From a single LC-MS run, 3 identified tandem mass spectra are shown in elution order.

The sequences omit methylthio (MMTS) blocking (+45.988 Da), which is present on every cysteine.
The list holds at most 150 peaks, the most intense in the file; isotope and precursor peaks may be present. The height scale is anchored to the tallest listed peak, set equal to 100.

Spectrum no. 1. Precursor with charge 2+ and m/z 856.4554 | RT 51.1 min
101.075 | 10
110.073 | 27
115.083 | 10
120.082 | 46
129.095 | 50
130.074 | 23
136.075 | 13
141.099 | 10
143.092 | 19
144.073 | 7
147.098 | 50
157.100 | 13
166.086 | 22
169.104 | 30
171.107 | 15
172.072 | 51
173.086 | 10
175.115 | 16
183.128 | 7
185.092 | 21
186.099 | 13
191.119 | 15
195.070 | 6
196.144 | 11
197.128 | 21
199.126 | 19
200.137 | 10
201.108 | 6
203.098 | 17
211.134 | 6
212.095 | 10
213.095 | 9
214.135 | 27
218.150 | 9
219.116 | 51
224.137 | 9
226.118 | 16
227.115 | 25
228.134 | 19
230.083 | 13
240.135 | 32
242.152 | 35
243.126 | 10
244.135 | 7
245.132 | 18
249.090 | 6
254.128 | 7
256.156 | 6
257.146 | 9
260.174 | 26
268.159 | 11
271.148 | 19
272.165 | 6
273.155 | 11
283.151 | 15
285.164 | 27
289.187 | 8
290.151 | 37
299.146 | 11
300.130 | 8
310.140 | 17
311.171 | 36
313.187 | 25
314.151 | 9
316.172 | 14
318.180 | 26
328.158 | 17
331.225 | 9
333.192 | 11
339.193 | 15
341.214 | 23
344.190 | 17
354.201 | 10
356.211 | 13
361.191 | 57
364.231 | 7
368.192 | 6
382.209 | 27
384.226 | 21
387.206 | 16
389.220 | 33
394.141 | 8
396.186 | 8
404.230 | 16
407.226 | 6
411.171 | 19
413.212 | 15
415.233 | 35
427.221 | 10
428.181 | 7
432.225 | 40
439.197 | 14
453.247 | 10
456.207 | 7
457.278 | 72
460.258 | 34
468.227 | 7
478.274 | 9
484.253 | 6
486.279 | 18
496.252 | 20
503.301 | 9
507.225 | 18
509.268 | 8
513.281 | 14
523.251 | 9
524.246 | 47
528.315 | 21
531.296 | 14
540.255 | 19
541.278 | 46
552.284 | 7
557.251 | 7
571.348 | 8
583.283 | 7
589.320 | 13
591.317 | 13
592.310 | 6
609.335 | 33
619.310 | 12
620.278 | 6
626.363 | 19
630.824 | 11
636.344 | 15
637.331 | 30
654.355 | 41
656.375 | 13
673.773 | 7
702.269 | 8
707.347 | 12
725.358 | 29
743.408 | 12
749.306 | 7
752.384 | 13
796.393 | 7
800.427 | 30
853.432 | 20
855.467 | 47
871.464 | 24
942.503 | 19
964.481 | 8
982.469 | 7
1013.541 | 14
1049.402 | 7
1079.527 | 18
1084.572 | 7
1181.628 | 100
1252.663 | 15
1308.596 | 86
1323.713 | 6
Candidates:
1) FAVAAAPAAAAGSGAAPAAAK: strong, 90%
Assigned peaks: 120.082: F immonium, 191.119: a2, 218.150: y2, 219.116: b2, 240.135: int AAP, 242.152: int AVA, 272.165: y3-NH3, 289.187: y3, 311.171: int AAAP, 313.187: int AVAA, 318.180: b3, 382.209: int PAAAA, 389.220: b4, 457.278: y5, 460.258: b5, 503.301: a6, 513.281: b6-H2O, 528.315: y6, 531.296: b6, 591.317: y15++, 656.375: y8, 743.408: y9, 800.427: y10, 871.464: y11, 942.503: y12, 1013.541: y13, 1084.572: y14, 1181.628: y15, 1252.663: y16, 1323.713: y17

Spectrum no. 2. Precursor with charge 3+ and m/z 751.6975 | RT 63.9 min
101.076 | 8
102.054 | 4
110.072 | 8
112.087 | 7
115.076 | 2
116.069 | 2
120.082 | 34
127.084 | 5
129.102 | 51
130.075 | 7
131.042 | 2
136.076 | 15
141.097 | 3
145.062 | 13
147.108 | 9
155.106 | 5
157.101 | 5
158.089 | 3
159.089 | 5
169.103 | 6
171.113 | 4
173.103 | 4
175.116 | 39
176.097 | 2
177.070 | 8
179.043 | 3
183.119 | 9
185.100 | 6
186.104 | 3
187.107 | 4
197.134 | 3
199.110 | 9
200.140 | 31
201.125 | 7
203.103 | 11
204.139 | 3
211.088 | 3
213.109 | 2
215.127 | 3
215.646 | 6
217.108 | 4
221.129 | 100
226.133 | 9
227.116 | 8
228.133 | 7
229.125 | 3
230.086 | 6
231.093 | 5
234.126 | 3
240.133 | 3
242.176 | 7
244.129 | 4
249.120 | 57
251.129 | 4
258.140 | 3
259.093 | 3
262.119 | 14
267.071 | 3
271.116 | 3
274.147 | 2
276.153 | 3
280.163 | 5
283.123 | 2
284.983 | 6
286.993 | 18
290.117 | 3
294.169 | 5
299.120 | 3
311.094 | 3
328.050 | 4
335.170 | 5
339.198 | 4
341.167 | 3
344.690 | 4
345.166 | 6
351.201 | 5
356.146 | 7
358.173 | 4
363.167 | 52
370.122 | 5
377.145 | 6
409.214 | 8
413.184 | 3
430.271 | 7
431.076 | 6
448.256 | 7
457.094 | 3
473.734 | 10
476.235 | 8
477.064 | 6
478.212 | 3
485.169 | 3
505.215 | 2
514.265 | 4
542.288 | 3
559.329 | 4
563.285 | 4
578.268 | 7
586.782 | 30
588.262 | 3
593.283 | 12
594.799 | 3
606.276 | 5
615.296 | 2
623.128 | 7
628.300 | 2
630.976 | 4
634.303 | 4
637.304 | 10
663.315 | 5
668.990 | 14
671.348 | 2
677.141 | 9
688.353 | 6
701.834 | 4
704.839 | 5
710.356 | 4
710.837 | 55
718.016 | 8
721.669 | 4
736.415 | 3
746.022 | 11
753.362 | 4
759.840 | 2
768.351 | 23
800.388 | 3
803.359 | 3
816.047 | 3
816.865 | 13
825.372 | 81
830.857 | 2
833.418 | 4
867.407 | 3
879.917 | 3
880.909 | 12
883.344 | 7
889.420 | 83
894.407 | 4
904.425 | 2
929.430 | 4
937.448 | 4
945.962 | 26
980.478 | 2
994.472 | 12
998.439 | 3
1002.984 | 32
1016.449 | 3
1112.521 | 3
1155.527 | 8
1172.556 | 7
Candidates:
1) TFNIKNDFTPEEEEEVRR: very strong, 99%
Assigned peaks: 102.054: E immonium, 112.087: R-NH3 immonium, 120.082: F immonium, 158.089: y1-NH3, 175.116: y1, 200.140: int NI-CO, 215.646: y3++, 221.129: a2, 228.133: int NI, 249.120: b2, 259.093: int EE, 262.119: int FN, 335.170: a3, 344.690: y5++, 356.146: int PEE, 358.173: int KND, 363.167: b3, 377.145: int NDF, 409.214: y6++, 473.734: y7++, 514.265: int EEVR, 559.329: y4, 578.268: y9-NH3++, 586.782: y9++, 628.300: y10-H2O++, 630.976: y15+++, 637.304: y10++, 668.990: y16+++, 671.348: y5-NH3, 701.834: y11-H2O++, 710.837: y11++, 718.016: y17+++, 746.022: precursor-NH3+++, 759.840: y12-NH3++, 768.351: y12++, 800.388: y6-NH3, 816.865: y13-NH3++, 825.372: y13++, 833.418: b7, 880.909: y14-NH3++, 889.420: y14++, 929.430: y7-NH3, 937.448: y15-NH3++, 945.962: y15++, 980.478: b8, 994.472: y16-NH3++, 1002.984: y16++, 1155.527: y9-NH3, 1172.556: y9

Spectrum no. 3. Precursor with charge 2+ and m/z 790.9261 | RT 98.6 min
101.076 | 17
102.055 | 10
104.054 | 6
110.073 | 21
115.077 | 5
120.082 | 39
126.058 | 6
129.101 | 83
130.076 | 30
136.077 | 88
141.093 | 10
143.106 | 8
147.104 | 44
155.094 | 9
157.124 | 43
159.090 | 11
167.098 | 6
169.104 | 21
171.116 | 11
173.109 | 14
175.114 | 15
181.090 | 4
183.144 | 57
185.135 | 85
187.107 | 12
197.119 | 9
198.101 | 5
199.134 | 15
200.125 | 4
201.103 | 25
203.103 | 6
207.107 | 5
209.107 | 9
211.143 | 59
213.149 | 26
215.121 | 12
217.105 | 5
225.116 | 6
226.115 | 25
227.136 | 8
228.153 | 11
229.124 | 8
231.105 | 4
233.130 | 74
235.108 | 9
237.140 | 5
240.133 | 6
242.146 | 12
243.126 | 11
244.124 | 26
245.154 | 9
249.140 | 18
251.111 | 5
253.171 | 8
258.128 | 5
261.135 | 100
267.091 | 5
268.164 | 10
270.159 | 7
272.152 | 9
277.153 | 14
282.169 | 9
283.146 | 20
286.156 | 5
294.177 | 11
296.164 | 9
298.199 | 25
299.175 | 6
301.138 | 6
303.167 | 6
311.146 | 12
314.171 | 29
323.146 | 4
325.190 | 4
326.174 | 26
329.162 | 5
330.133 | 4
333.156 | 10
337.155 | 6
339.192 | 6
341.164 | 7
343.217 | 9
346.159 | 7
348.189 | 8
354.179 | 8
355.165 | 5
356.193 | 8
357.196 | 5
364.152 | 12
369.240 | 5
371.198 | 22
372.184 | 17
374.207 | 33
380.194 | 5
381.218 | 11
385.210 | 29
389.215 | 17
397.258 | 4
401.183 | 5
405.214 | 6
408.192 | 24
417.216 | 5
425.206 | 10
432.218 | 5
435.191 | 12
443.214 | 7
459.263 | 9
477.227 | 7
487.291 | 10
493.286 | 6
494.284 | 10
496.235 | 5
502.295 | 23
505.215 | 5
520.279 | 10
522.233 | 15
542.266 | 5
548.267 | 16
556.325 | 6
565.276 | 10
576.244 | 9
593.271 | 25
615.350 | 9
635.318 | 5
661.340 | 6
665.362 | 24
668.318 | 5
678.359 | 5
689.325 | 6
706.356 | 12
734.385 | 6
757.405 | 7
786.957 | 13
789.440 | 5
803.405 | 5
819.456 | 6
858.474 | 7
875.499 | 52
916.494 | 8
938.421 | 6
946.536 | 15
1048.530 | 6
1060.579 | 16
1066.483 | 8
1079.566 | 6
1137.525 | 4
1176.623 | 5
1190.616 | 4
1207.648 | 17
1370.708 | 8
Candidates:
1) IPYFNAPIYLQNK: very strong, 99%
Assigned peaks: 120.082: F immonium, 129.101: y1-H2O, 136.077: Y immonium, 211.143: b2, 333.156: int FNA, 356.193: int LQN, 372.184: y3-NH3, 374.207: b3, 389.215: y3, 405.214: int YLQ, 408.192: int PYF, 487.291: int PIYL, 502.295: y4, 522.233: int PYFN, 593.271: int PYFNA, 615.350: int PIYLQ, 635.318: b5, 665.362: y5, 678.359: a6, 689.325: b6-NH3, 706.356: b6, 734.385: y12++, 803.405: b7, 858.474: y7-NH3, 875.499: y7, 916.494: b8, 946.536: y8, 1060.579: y9, 1079.566: b9, 1190.616: y10-NH3, 1207.648: y10, 1370.708: y11

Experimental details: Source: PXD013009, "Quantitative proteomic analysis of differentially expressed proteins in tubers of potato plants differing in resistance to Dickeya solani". The origin of the sample is Solanum tuberosum. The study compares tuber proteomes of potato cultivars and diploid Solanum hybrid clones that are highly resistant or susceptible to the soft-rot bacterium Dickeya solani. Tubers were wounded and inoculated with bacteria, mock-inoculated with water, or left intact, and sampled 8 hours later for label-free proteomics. Recorded for this sample: material: tuber tissue. The proteins had been digested by trypsin. Recorded on Q Exactive.